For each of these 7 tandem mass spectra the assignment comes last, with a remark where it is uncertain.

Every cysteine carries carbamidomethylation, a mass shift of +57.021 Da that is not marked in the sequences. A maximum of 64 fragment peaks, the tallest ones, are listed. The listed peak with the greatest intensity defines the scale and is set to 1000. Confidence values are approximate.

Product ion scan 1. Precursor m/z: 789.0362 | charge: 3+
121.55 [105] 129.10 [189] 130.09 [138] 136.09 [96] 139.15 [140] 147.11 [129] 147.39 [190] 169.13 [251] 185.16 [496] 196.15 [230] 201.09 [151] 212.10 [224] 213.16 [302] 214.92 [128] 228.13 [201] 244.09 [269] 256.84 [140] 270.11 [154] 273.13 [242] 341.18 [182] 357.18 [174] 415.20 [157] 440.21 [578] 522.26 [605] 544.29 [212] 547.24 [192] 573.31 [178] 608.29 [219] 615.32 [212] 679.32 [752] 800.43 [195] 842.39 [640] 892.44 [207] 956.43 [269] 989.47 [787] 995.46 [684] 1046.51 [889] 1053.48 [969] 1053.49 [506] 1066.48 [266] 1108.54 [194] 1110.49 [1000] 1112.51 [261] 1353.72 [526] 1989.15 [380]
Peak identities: 270.11 b3 | 357.18 internal QDL | 440.21 b5 | 544.29 y5-CH4SO | 547.24 y10-NH3^2+ | 608.29 y5 | 615.32 y6-CH4SO | 679.32 y6 | 842.39 y7 | 956.43 y8 | 1046.51 y10-CH4SO | 1053.48 y9 | 1110.49 y10
Putative peptide: DGPVAQMTVQDLGPNYANM(+15.99)TAR [very likely, 90%]
Monoisotopic mass: 2364.0838 Da
Mass error: +1.2 ppm
Intensity explained: 42%
Backbone bonds with an ion: 8 of 21
Species: Trichoplusia ni

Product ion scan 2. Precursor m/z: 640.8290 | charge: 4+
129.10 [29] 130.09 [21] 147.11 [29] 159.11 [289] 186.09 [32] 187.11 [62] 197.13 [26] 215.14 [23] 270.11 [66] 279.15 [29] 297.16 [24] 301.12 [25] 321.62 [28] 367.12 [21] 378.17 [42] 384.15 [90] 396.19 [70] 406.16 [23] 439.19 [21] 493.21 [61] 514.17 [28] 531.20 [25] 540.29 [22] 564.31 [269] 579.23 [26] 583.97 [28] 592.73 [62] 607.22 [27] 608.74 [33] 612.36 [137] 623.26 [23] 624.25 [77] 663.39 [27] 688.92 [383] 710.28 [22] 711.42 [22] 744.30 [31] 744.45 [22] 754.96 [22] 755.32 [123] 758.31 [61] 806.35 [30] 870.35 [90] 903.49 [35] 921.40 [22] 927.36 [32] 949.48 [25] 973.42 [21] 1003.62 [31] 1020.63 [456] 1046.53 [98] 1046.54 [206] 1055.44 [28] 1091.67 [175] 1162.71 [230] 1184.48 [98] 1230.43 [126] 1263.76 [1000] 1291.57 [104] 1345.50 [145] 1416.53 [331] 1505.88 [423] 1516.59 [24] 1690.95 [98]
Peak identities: 186.09 internal GQ | 197.13 internal PV | 215.14 internal IT | 301.12 internal DGQ | 321.62 b6^2+ | 514.17 b5 | 564.31 y16^3+ | 592.73 b11^2+ | 612.36 y5 | 688.92 y13^2+ | 711.42 y6 | 744.45 y14-H2O^2+ | 755.32 b7 | 870.35 b8 | 903.49 y17^2+ | 927.36 b9 | 1003.62 y9-NH3 | 1020.63 y9 | 1055.44 b10 | 1091.67 y10 | 1162.71 y11 | 1184.48 b11 | 1263.76 y12 | 1505.88 y14 | 1690.95 y16
Putative peptide: HM(+15.99)DGGQIDGQEITAAPVLVPSRPR [near certain, 99%]
Monoisotopic mass: 2559.2864 Da
Mass error: +0.2 ppm
Intensity explained: 61%
Backbone bonds with an ion: 13 of 23
Species: Trichoplusia ni

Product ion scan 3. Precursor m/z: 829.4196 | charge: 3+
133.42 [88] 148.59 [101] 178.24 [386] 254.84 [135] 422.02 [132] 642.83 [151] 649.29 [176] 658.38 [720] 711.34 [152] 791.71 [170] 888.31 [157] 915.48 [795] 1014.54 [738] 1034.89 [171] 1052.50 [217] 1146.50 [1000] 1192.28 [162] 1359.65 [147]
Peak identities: 649.29 b6 | 658.38 y6 | 915.48 y8 | 1014.54 y9 | 1146.50 b11
Putative peptide: TSPHPEPPSSEVNLVEQPSDVLK [toss-up, 60%] or none of these [toss-up, 40%]

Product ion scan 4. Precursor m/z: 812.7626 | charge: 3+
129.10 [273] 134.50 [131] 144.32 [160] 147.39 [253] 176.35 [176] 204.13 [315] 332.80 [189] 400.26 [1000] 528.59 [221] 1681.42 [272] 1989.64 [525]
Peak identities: 129.10 y1-H2O | 204.13 y2 | 400.26 y4
Putative peptide: KPVNSGSTGENEDKPNLGVLPVGK [toss-up, 60%] or none of these [toss-up, 40%]

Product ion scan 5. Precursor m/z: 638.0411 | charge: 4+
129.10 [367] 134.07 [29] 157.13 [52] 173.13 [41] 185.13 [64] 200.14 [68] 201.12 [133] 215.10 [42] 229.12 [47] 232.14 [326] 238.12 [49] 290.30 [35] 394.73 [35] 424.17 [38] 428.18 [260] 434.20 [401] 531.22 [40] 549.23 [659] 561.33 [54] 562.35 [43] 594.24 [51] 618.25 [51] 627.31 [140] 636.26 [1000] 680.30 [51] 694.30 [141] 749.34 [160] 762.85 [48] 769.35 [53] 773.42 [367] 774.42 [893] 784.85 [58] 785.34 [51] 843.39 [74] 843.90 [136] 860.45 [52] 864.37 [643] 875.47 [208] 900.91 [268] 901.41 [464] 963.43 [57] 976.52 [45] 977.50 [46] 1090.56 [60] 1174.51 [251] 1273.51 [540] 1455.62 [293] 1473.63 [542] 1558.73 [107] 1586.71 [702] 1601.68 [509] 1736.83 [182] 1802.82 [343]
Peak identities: 173.13 internal SI-CO | 200.14 b2 | 201.12 internal SI | 215.10 internal VD | 229.12 internal DI | 232.14 y2 | 424.17 y8-NH3^2+ | 428.18 internal PSAGD | 434.20 y4 | 531.22 y5-H2O | 549.23 y5 | 618.25 y6-H2O | 627.31 b7 | 636.26 y6 | 749.34 y7 | 784.85 b15-H2O^2+ | 785.34 b15-NH3^2+ | 843.39 b16^2+ | 864.37 y8 | 900.91 b17^2+ | 901.41 b17^2+ isotope | 963.43 y9 | 1455.62 b14-H2O | 1473.63 b14 | 1586.71 b15
Putative peptide: AKPSAGDPDDRM(+15.99)ESIVDISDSDGR [very likely, 90%]
Monoisotopic mass: 2548.1347 Da
Mass error: +0.2 ppm
Intensity explained: 58%
Backbone bonds with an ion: 10 of 23
Species: Trichoplusia ni

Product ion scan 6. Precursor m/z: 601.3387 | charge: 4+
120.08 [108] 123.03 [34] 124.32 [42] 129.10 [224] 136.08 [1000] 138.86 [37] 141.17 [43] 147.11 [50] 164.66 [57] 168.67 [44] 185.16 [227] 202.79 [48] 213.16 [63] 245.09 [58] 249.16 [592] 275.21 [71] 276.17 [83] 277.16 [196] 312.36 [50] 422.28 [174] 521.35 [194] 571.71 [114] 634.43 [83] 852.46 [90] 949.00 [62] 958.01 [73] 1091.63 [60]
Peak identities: 120.08 Imm-F | 129.10 y1-H2O | 136.08 Imm-Y | 147.11 y1 | 185.16 internal LV-CO | 213.16 internal LV | 249.16 a2 | 275.21 y2 | 276.17 internal FK | 277.16 b2 | 422.28 y3 | 521.35 y4 | 634.43 y5 | 852.46 y15^2+ | 949.00 y17-NH3^2+ | 1091.63 y9
Putative peptide: YLLVPLHSTLSSEEQALVFKK [very likely, 90%]
Monoisotopic mass: 2401.3257 Da
Mass error: -0.0 ppm
Intensity explained: 85%
Backbone bonds with an ion: 8 of 20
Species: Trichoplusia ni

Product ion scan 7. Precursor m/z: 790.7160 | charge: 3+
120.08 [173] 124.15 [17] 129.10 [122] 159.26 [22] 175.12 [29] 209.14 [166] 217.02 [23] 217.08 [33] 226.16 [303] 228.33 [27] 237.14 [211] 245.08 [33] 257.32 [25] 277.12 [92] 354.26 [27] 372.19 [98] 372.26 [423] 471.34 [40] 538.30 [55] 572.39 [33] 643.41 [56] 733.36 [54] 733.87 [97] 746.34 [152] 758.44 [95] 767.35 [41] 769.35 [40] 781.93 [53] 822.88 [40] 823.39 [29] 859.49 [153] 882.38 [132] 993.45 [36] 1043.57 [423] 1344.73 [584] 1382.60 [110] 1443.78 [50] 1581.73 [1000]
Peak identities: 120.08 Imm-F | 129.10 y1-H2O | 372.19 b3 | 372.26 y3 | 471.34 y4 | 643.41 y6 | 758.44 y7 | 822.88 y15^2+ | 859.49 y8 | 1382.60 b12
Putative peptide: (-17.03)-QLFEPKPVDDDDETDATVPKK [very likely, 90%]
Monoisotopic mass: 2369.1275 Da
Mass error: -0.5 ppm
Intensity explained: 26%
Backbone bonds with an ion: 8 of 20
Species: Trichoplusia ni

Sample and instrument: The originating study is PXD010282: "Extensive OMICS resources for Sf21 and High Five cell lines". Organisms in this study: Spodoptera frugiperda and Trichoplusia ni. Protease: trypsin. Processing: isotope clusters collapsed and converted to charge 1; other peaks left as measured.